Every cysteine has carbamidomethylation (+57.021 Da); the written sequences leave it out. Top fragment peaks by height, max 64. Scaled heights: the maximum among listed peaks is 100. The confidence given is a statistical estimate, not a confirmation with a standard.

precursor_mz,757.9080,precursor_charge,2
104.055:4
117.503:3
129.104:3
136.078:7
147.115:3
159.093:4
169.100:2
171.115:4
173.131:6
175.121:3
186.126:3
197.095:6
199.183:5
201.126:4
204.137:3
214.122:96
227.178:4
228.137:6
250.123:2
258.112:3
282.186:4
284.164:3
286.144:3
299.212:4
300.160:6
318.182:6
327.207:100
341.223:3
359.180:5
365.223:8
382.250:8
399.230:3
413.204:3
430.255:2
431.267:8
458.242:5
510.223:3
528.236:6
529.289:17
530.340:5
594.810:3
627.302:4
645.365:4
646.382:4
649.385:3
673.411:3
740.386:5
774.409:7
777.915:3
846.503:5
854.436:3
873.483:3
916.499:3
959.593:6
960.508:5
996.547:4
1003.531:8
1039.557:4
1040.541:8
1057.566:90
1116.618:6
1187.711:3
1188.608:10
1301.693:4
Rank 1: VNLMPSVEDVLNGK
Certainty: high, 99%
Modified residues: none | Chemical formula: C65H111N17O22S | Mass error: +13.5 ppm | Matched intensity: 74% | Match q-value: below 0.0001
Fragment ions:
| m/z | ion |
|---|---|
| 147.115 | y1 |
| 204.137 | y2 |
| 318.182 | y3 |
| 431.267 | y4 |
| 530.340 | y5 |
| 645.365 | y6 |
| 774.409 | y7 |
| 873.483 | y8 |
| 960.508 | y9 |
| 1057.566 | y10 |
| 529.289 | y10^2+ |
| 1188.608 | y11 |
| 594.810 | y11^2+ |
| 1301.693 | y12 |
| 214.122 | b2 |
| 327.207 | b3 |
| 129.104 | y1-H2O |
| 1039.557 | y10-H2O |
| 1040.541 | y10-NH3 |
| 197.095 | b2-NH3 |
| 186.126 | a2 |
| 299.212 | a3 |
| 228.137 | int. NL |
| 284.164 | int. PSV |
| 359.180 | int. NLM |
| 528.236 | int. PSVED |
| 627.302 | int. PSVEDV |
| 104.055 | imm M |
Probable second peptide in the scan: TVQEVLTVASLVEK (2+, m/z 758.45): b2 201.126, y6 646.382, y8 846.503, y9 959.593, y11 1187.711

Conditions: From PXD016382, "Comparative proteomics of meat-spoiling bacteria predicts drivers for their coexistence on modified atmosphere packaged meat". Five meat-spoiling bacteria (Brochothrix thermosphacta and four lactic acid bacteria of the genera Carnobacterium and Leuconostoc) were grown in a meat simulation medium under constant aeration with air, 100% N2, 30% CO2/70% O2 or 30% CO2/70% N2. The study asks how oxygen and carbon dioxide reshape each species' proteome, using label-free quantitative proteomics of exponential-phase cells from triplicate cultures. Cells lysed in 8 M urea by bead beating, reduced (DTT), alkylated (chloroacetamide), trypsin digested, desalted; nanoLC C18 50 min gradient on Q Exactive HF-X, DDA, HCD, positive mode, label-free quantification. Conditions of this sample: material: bacterial cells; medium: meat simulation medium; time: exponential growth phase. Proteins were digested with trypsin. The instrument was Q Exactive HF-X, and the fragmentation method was HCD.